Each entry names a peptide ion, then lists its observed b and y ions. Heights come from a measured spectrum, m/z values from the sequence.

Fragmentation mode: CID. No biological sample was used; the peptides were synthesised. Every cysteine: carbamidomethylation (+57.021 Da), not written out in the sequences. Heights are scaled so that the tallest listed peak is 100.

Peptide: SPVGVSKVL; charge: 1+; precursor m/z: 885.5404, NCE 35
• 341.182 → 2 b4
• 359.265 → 1 y3
• 440.250 → 18 b5
• 446.297 → 6 y4
• 527.282 → 8 b6
• 545.366 → 1 y5
• 602.387 → 15 y6
• 655.377 → 39 b7
• 701.456 → 4 y7
• 754.446 → 100 b8
• 798.508 → 1 y8

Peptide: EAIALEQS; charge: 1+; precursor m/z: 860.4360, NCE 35
• 314.171 → 12 b3
• 363.151 → 11 y3
• 385.208 → 20 b4
• 476.235 → 10 y4
• 498.292 → 38 b5
• 547.272 → 23 y5
• 627.335 → 89 b6
• 660.356 → 27 y6
• 731.393 → 2 y7
• 755.393 → 100 b7

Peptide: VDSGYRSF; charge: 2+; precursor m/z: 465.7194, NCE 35
• 166.086 → 7 y1
• 215.103 → 43 b2
• 253.118 → 7 y2
• 302.135 → 8 b3
• 339.664 → 1 b6 2+
• 359.156 → 14 b4
• 383.180 → 7 b7 2+
• 409.219 → 18 y3
• 416.185 → 1 y7 2+
• 522.219 → 4 b5
• 572.283 → 19 y4
• 629.304 → 19 y5
• 678.321 → 5 b6
• 716.336 → 100 y6
• 765.353 → 7 b7
• 831.363 → 12 y7

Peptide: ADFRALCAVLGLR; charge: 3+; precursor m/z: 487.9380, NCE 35
• 175.119 → 3 y1
• 187.071 → 2 b2
• 229.658 → 4 y4 2+
• 279.192 → 5 y5 2+
• 288.203 → 6 y2
• 314.711 → 2 y6 2+
• 337.685 → 5 b6 2+
• 345.224 → 75 y3
• 394.726 → 8 y7 2+
• 417.700 → 18 b7 2+
• 451.268 → 3 y8 2+
• 453.219 → 39 b8 2+
• 458.309 → 58 y4
• 502.753 → 71 b9 2+
• 557.377 → 14 y5
• 559.295 → 100 b10 2+
• 561.278 → 3 b5
• 564.837 → 3 y10 2+
• 587.805 → 17 b11 2+
• 628.414 → 10 y6
• 638.371 → 18 y11 2+
• 644.348 → 3 b12 2+
• 674.362 → 7 b6
• 788.445 → 4 y7
• 834.393 → 3 b7
• 905.430 → 10 b8
• 1004.498 → 6 b9

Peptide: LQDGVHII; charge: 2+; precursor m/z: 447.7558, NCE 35
• 132.102 → 3 y1
• 242.150 → 37 b2
• 245.186 → 17 y2
• 325.666 → 8 b6 2+
• 357.177 → 9 b3
• 382.245 → 44 y3
• 391.214 → 28 y7 2+
• 414.198 → 3 b4
• 481.313 → 2 y4
• 513.267 → 3 b5
• 538.335 → 14 y5
• 650.326 → 10 b6
• 653.362 → 100 y6
• 763.410 → 11 b7
• 781.420 → 7 y7

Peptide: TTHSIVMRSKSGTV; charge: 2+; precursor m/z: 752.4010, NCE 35
• 276.155 → 1 y3
• 340.162 → 3 b3
• 363.187 → 2 y4
• 427.194 → 8 b4
• 463.747 → 1 b8 2+
• 482.766 → 3 y9 2+
• 507.263 → 7 b9 2+
• 540.278 → 13 b5
• 571.311 → 19 b10 2+
• 578.314 → 17 y6
• 582.824 → 2 y11 2+
• 614.827 → 20 b11 2+
• 639.346 → 11 b6
• 643.338 → 23 b12 2+
• 651.353 → 100 y12 2+
• 693.862 → 47 b13 2+
• 701.877 → 5 y13 2+
• 734.416 → 83 y7
• 770.387 → 5 b7
• 865.456 → 44 y8
• 926.488 → 17 b8
• 964.524 → 39 y9
• 1013.520 → 5 b9
• 1077.609 → 14 y10
• 1141.615 → 14 b10
• 1164.641 → 33 y11
• 1285.668 → 2 b12

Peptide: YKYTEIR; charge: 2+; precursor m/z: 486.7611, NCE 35
• 175.119 → 1 y1
• 288.203 → 17 y2
• 292.166 → 22 b2
• 405.229 → 12 y6 2+
• 417.246 → 2 y3
• 455.229 → 8 b3
• 518.293 → 17 y4
• 681.357 → 100 y5
• 685.319 → 9 b5
• 798.403 → 1 b6

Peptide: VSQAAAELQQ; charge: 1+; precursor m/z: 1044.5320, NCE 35
• 457.241 → 2 b5
• 517.262 → 5 y4
• 528.278 → 4 b6
• 588.299 → 5 y5
• 657.320 → 30 b7
• 659.336 → 5 y6
• 730.373 → 8 y7
• 770.404 → 74 b8
• 858.432 → 5 y8
• 898.463 → 100 b9
• 945.464 → 1 y9

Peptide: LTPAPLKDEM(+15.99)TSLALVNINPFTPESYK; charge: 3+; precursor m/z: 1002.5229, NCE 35
• 310.176 → 2 y2
• 383.229 → 2 b4
• 397.208 → 4 y3
• 480.282 → 1 b5
• 526.251 → 1 y4
• 541.761 → 2 y9 2+
• 593.366 → 2 b6
• 607.310 → 2 b11 2+
• 623.304 → 61 y5
• 655.325 → 2 y11 2+
• 704.859 → 5 y12 2+
• 707.368 → 6 b13 2+
• 721.461 → 2 b7
• 724.351 → 17 y6
• 742.887 → 8 b14 2+
• 761.401 → 1 y13 2+
• 799.429 → 15 b15 2+
• 836.488 → 4 b8
• 848.963 → 8 b16 2+
• 853.462 → 3 y15 2+
• 871.420 → 4 y7
• 896.978 → 8 y16 2+
• 905.985 → 31 b17 2+
• 947.501 → 2 y17 2+
• 962.527 → 100 b18 2+
• 965.530 → 5 b9
• 968.472 → 58 y8
• 1019.548 → 8 b19 2+
• 1021.019 → 3 y18 2+
• 1068.074 → 3 b20 2+
• 1082.515 → 78 y9
• 1085.540 → 8 y19 2+
• 1112.566 → 5 b10
• 1141.609 → 15 b21 2+
• 1143.054 → 13 y20 2+
• 1192.133 → 81 b22 2+
• 1195.599 → 18 y10
• 1213.613 → 2 b11
• 1263.643 → 2 y22 2+
• 1300.645 → 3 b12
• 1305.180 → 5 b24 2+
• 1309.642 → 26 y11
• 1312.170 → 6 y23 2+
• 1348.696 → 3 b25 2+
• 1396.215 → 1 y25 2+
• 1408.711 → 10 y12
• 1413.729 → 3 b13
• 1430.228 → 11 b26 2+
• 1484.766 → 3 b14
• 1521.795 → 3 y13
• 1597.851 → 2 b15
• 1696.919 → 2 b16

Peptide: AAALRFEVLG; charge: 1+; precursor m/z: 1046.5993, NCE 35
• 327.203 → 2 b4
• 483.304 → 29 b5
• 630.372 → 9 b6
• 720.404 → 10 y6
• 759.415 → 100 b7
• 833.488 → 9 y7
• 858.483 → 47 b8
• 904.525 → 12 y8
• 971.567 → 85 b9
• 975.562 → 5 y9

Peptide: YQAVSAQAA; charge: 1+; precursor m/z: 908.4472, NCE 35
• 292.129 → 3 b2
• 363.166 → 6 b3
• 447.220 → 9 y5
• 462.235 → 8 b4
• 546.288 → 6 y6
• 549.267 → 4 b5
• 617.325 → 10 y7
• 620.304 → 24 b6
• 748.362 → 46 b7
• 819.400 → 100 b8

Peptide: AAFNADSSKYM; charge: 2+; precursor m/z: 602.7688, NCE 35
• 290.150 → 4 b3
• 313.122 → 52 y2
• 404.193 → 6 b4
• 441.217 → 13 y3
• 446.712 → 8 b9 2+
• 458.197 → 10 y8 2+
• 475.230 → 17 b5
• 528.249 → 36 y4
• 531.732 → 50 y9 2+
• 567.250 → 6 y10 2+
• 590.257 → 8 b6
• 615.281 → 15 y5
• 677.289 → 6 b7
• 730.308 → 40 y6
• 764.321 → 13 b8
• 801.345 → 20 y7
• 892.416 → 100 b9
• 915.388 → 20 y8
• 1055.479 → 78 b10
• 1062.456 → 10 y9

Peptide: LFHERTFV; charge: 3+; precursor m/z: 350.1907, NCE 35
• 118.086 → 8 y1
• 199.613 → 2 b3 2+
• 265.155 → 1 y2
• 342.185 → 3 b5 2+
• 392.709 → 9 b6 2+
• 394.706 → 8 y6 2+
• 398.219 → 2 b3
• 466.243 → 72 b7 2+
• 468.240 → 100 y7 2+
• 651.346 → 3 y5